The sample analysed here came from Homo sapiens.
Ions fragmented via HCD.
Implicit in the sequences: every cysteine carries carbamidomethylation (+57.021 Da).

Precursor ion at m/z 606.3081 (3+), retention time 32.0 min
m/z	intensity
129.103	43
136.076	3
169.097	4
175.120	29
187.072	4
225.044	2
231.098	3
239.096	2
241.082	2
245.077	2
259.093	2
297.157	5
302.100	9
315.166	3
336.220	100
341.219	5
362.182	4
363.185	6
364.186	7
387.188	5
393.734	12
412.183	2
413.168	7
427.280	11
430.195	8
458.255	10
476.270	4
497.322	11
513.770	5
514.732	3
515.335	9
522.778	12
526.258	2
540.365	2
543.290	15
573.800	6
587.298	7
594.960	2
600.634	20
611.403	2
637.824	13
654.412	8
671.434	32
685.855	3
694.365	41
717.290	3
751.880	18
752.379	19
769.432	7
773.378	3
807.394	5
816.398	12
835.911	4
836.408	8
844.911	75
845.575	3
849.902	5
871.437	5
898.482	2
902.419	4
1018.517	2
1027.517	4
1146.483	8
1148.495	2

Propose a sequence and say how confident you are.
KGEDLTEEEDGGIIRR (0.99)

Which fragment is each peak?
175.120	y1
671.434	y6
336.220	y6(2+)
393.734	y7(2+)
458.255	y8(2+)
522.778	y9(2+)
587.298	y10(2+)
637.824	y11(2+)
694.365	y12(2+)
751.880	y13(2+)
816.398	y14(2+)
844.911	y15(2+)
315.166	b3
430.195	b4
773.378	b7
387.188	b7(2+)
902.419	b8
1146.483	b10
427.280	y3-NH3
540.365	y4-NH3
654.412	y6-NH3
769.432	y7-NH3
898.482	y8-NH3
1027.517	y9-NH3
513.770	y9-H2O(2+)
685.855	y12-NH3(2+)
807.394	y14-H2O(2+)
835.911	y15-H2O(2+)
169.097	b2-NH3
297.157	b3-H2O
412.183	b4-H2O
413.168	b4-NH3
526.258	b5-NH3
600.634	precursor-NH3(3+)
187.072	internal GE
231.098	internal TE
241.082	internal EE-H2O
245.077	internal ED
259.093	internal EE
302.100	internal GED
341.219	internal GGII
752.379	y13(2+) isotope
836.408	y15-H2O(2+) isotope

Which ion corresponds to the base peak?
m/z 336.220: y6(2+), the last 6 residues (GGIIRR), charge 2+.

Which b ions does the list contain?
b3, b4, b7, b8 and b10.

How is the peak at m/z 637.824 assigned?
The m/z 637.824 peak is y11(2+), meaning the last 11 residues (TEEEDGGIIRR), charge 2+.

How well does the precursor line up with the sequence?
Against the calculated m/z of 606.3060, the error is +3.4 ppm.